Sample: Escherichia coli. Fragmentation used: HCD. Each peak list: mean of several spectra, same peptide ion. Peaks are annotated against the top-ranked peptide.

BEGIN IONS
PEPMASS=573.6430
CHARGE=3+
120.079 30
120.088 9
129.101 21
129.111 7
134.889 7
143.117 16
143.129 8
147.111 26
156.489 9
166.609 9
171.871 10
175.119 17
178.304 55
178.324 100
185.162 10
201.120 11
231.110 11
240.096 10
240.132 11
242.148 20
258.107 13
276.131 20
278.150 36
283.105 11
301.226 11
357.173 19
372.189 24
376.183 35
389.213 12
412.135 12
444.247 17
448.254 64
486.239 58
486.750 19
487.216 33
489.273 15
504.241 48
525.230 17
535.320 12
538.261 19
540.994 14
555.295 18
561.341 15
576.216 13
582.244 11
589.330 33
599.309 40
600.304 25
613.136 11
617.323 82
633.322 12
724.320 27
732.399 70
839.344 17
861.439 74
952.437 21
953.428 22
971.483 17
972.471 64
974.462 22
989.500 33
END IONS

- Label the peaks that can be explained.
  147.111 is y1+ | 278.150 is y2+ | 448.254 is y4+ | 561.341 is y5+ | 732.399 is y7+ | 861.439 is y8+ | 989.500 is y9+ | 276.131 is b2+ | 389.213 is b3+ | 504.241 is b4+ | 617.323 is b5+ | 129.101 is y1-H2O+ | 971.483 is y9-H2O+ | 972.471 is y9-NH3+ | 372.189 is b3-NH3+ | 487.216 is b4-NH3+ | 599.309 is b5-H2O+ | 589.330 is a5+ | 240.096 is QE-H2O internal | 242.148 is IQ internal | 258.107 is QE internal | 376.183 is FLD internal | 489.273 is FLDL internal | 120.079 is imm F | 600.304 is b5-H2O+ M+1

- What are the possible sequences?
  1. QFLDLIQEGNIGLMK (prob. 0.99)

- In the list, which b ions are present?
  b2, b3, b4 and b5.

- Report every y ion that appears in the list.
  y1, y2, y4, y5, y7, y8 and y9.

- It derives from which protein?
  RNA polymerase sigma factor RpoD (rpoD, P00579), residues 400 to 414.

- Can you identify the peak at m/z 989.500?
  The peak at m/z 989.500 comes from y9+, that is, the last 9 residues (QEGNIGLMK), charge 1+.